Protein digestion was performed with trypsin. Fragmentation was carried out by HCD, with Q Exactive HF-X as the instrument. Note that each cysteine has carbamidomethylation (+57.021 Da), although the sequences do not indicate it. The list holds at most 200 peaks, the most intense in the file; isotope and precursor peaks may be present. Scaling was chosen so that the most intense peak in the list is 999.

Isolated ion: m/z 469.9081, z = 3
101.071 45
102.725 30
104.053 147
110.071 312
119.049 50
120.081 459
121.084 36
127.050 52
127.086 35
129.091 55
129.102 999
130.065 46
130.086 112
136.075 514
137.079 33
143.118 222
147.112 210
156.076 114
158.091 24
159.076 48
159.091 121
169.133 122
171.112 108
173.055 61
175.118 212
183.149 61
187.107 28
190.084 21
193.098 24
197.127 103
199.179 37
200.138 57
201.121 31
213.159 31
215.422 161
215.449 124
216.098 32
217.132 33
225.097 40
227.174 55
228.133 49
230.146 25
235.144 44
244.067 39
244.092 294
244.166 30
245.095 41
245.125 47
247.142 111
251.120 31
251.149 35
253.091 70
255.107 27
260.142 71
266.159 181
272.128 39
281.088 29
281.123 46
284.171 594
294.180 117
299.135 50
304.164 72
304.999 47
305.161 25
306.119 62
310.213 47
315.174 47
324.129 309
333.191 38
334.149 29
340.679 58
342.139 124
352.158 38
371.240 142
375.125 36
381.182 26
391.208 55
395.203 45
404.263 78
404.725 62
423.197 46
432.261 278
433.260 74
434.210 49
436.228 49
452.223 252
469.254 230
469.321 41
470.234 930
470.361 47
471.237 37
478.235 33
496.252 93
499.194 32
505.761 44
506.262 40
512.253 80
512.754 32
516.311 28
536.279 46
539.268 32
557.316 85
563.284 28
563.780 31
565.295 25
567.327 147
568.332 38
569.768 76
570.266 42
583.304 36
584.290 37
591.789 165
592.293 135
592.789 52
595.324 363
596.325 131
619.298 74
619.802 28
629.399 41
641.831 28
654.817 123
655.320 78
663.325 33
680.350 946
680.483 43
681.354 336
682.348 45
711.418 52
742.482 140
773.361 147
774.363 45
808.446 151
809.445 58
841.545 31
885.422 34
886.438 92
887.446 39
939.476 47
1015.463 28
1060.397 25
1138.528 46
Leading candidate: VAVDHLSFNMFK
How sure: 0.99
Mods: none
Chemical formula: C65H98N16O17S
Interpreted peaks:
  104.053 imm. M
  110.071 imm. H
  120.081 imm. F
  121.084 imm. F isotope
  129.102 y1-H2O
  130.086 y1-NH3
  143.118 a2
  147.112 y1
  171.112 b2
  294.180 y2
  512.253 y8²⁺
  512.754 y8²⁺ isotope
  539.268 y4
  569.768 y9²⁺
  570.266 y9²⁺ isotope
  619.298 y10²⁺
  619.802 y10²⁺ isotope
  654.817 y11²⁺
  655.320 y11²⁺ isotope
  773.361 y6
  774.363 y6 isotope
  886.438 y7
  887.446 y7 isotope
  1138.528 y9